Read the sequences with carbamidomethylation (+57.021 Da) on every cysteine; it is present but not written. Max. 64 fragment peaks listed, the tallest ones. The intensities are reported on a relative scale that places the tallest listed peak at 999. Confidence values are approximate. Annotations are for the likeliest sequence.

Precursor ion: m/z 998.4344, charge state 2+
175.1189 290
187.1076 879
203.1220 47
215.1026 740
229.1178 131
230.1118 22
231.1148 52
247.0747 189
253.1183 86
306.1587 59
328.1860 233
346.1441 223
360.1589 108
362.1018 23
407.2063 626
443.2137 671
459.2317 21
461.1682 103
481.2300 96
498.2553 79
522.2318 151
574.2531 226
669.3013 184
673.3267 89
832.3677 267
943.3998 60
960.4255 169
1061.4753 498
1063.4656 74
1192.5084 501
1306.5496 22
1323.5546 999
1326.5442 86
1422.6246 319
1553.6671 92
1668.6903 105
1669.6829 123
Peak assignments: y1 = 175.1189; a2 = 187.1076; internal MV-CO = 203.1220; b2 = 215.1026; internal LD = 229.1178; internal TQ = 230.1118; internal MV = 231.1148; internal DM = 247.0747; y2 = 306.1587; b3 = 328.1860; internal DMV = 346.1441; internal LDM = 360.1589; y3 = 407.2063; b4 = 443.2137; y4 = 522.2318; b5 = 574.2531; y5 = 669.3013; b6 = 673.3267; y6 = 832.3677; y7-NH3 = 943.3998; y7 = 960.4255; y8 = 1061.4753; y9 = 1192.5084; y10 = 1323.5546; y11 = 1422.6246; y12 = 1553.6671; y13 = 1668.6903; y13 13C = 1669.6829
Candidate: DVLDMVMMTQYFDTMR [near certain]
Elemental formula: C85H134N20O27S4
Calculated monoisotopic mass: 1994.8610 Da
Backbone bonds with an ion: 14 of 15
Protein match: Hypersensitive-induced response protein 3 (HIR3, Q9SRH6)
Residues the ladder does not order: D1-V2

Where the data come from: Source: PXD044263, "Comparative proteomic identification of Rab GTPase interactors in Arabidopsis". The sample was taken from Arabidopsis thaliana. Experimental condition: strain: Col-0; material: roots; treatment: naphthyl acetic acid; dose: 5 µM; time: 3 days after treatment (17 days growth); medium: 0.3x Murashige and Skoog, 1% sucrose, liquid; extract: anti-GFP co-immunoprecipitation of crosslinked microsomes. Proteins were cut into peptides with trypsin. MS instrument: Q Exactive.